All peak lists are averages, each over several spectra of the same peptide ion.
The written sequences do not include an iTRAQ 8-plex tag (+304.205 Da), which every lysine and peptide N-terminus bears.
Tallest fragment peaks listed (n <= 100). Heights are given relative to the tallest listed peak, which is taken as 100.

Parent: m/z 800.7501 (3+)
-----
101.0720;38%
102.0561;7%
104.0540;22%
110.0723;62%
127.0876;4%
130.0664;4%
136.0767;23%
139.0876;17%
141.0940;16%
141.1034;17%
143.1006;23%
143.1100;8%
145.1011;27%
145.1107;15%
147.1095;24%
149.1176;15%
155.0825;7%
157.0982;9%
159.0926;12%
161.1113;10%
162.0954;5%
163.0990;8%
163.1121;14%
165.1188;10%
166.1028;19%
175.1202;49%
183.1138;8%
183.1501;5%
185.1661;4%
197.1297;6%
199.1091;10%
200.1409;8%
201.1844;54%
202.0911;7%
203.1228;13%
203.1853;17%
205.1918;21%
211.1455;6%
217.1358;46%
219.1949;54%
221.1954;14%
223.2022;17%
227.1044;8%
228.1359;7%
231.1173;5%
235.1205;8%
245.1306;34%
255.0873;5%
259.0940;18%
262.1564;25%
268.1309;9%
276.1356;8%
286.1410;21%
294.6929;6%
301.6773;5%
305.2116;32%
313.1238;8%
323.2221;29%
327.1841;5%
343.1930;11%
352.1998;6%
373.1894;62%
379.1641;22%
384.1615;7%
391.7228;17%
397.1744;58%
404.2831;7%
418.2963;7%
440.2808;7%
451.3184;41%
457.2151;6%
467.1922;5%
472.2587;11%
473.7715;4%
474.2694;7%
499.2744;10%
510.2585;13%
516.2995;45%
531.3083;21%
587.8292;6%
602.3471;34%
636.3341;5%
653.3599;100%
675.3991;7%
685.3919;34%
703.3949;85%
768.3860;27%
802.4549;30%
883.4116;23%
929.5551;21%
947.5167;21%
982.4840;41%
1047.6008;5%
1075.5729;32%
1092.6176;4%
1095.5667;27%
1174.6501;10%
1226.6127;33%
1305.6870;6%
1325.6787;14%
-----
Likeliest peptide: PEATPFQVMIVDDHPLMR, probability 99%
Mods: only the fixed ones
Formula: C100[13C]7H170N27[15N]O30S2
Calculated monoisotopic mass: 2399.2284 Da
Source protein: Nitrate/nitrite response regulator protein NarP (narP, P31802)
Location: 2-19
Protein's organism: Escherichia coli
Order not fixed by the main ion series: P1-E2, P5-F6, P15-M17
Peak assignments: 101.0720 (immonium Q) | 102.0561 (immonium E) | 104.0540 (immonium M) | 110.0723 (immonium H) | 175.1202 (y(1)) | 305.2116 (whole tag) | 327.1841 (y(5) 2+) | 373.1894 (PFQ internal) | 467.1922 (VDDH internal) | 472.2587 (PFQV internal) | 499.2744 (y(4)-NH3) | 516.2995 (y(4)) | 531.3083 (b(2)) | 602.3471 (b(3)) | 636.3341 (y(5)-NH3) | 653.3599 (y(5)) | 675.3991 (a(4)) | 685.3919 (b(4)-H2O) | 703.3949 (b(4)) | 768.3860 (y(6)) | 883.4116 (y(7)) | 947.5167 (b(6)) | 982.4840 (y(8)) | 1075.5729 (b(7)) | 1095.5667 (y(9)) | 1174.6501 (b(8)) | 1226.6127 (y(10)) | 1305.6870 (b(9)) | 1325.6787 (y(11))

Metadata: Species: Escherichia coli. The spectra were recorded with HCD fragmentation.